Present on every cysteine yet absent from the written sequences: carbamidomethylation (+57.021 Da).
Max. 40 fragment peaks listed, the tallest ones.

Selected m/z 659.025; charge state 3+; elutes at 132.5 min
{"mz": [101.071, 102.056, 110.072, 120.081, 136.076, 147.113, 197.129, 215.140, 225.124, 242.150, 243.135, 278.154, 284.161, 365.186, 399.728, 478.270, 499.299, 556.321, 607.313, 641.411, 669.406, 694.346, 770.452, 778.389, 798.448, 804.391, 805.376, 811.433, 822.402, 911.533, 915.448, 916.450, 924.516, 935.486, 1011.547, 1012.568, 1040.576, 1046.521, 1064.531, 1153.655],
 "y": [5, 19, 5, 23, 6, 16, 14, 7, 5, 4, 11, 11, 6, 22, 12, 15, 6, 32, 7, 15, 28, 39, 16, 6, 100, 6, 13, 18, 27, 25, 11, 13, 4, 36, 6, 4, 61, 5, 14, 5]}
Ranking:
1. RTLQGLEIELQSQ[Deamidated]LSMK (prob. 99%)
Mods: deamidation on Q13
Formula: C84H147N23O29S
Bonds covered: 13 of 16
Neutral mass: 1974.053 Da
Order not shown by the fragments: R1-Q4
Peaks accounted for: y_1 +K 147.113, y_2 +M 278.154, y_3 +S 365.186, y_4 +L 478.270, y_5 +Q[Deamidated] 607.313, y_6 +S 694.346, y_7 +Q 822.402, y_8 +L 935.486, y_9 +E 1064.531, b_4 499.299, b_5 +G 556.321, b_6 +L 669.406, b_7 +E 798.448, b_7++ 399.728, b_8 +I 911.533, b_9 +E 1040.576, b_10 +L 1153.655, y_7-H2O 804.391, y_7-NH3 805.376, y_9-H2O 1046.521, a_6 641.411, a_7 770.452, int TL-H2O 197.129, int TL 215.140, int LE-H2O 225.124, int LQ 242.150, int LE 243.135, imm Q 101.071, imm E 102.056

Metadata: Source organism: Homo sapiens. Conditions of this sample: material: stimulated saliva; extract: LysC and trypsin digest; method: nano-LC C18 reversed phase, Q Exactive HF, top12 DDA HCD. For digestion, trypsin was used. The experiment used HCD for fragmentation.